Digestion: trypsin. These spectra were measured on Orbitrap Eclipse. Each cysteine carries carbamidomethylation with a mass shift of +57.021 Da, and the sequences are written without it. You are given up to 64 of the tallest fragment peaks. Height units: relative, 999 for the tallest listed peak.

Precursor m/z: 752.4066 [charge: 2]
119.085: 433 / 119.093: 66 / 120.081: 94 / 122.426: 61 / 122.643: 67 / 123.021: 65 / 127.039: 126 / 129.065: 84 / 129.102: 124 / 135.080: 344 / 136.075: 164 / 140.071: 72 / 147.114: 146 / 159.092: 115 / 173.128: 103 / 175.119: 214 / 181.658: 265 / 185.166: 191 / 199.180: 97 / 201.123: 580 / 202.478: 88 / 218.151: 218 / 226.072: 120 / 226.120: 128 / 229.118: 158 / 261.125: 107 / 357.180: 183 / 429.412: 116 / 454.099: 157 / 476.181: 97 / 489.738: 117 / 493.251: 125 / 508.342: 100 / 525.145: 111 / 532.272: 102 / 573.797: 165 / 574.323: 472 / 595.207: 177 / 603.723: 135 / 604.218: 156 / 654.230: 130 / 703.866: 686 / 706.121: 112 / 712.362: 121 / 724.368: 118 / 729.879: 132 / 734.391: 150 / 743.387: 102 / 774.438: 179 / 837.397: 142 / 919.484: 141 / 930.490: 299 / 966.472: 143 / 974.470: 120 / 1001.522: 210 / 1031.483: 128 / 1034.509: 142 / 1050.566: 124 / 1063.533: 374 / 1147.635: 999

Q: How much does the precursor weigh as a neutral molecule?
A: With 1.00728 as the proton mass, (m/z − 1.00728) × 2 = 1502.799 Da.

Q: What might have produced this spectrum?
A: DLQPYIGKEIEAK
Probability correct: 0.99

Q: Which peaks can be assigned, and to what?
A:
m/z 1147.635: y10
m/z 201.123: a2
m/z 574.323: y10(2+)
m/z 218.151: y2
m/z 357.180: b3
m/z 774.438: y7
m/z 136.075: immonium Y
m/z 229.118: b2
m/z 147.114: y1
m/z 1050.566: y9
m/z 129.102: y1-H2O
m/z 712.362: b6-H2O
m/z 743.387: prec-H2O(2+)

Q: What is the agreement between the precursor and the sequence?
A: theoretical_mz=752.4063; error=+0.4 ppm.

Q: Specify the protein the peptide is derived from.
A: Small ribosomal subunit protein bS1 (rpsA, P9WH43), residues 160 to 172.